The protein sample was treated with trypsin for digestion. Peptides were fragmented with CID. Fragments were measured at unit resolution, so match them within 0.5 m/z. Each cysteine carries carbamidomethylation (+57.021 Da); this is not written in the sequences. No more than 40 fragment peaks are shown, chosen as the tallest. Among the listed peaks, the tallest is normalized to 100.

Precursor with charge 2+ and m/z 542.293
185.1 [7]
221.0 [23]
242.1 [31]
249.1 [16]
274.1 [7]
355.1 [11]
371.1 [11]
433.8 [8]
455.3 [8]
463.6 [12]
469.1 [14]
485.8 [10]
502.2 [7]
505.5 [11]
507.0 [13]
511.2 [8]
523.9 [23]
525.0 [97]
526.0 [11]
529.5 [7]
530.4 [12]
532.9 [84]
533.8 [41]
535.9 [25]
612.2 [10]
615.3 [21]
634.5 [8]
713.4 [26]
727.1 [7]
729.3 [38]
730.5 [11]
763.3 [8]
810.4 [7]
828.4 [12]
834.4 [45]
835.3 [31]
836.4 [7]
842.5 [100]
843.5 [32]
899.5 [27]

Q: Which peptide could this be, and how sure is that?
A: ALADPNLDVR, probability 0.99

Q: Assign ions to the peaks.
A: y2 = 274.1, y4 = 502.2, y6 = 713.4, y7 = 828.4, y8 = 899.5, y9++ = 507.0, b2 = 185.1, b4 = 371.1, parent-H2O++ = 532.9

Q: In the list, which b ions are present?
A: b2 and b4.

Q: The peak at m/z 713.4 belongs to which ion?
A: That peak, m/z 713.4, is y6: the last 6 residues (PNLDVR), charge 1+.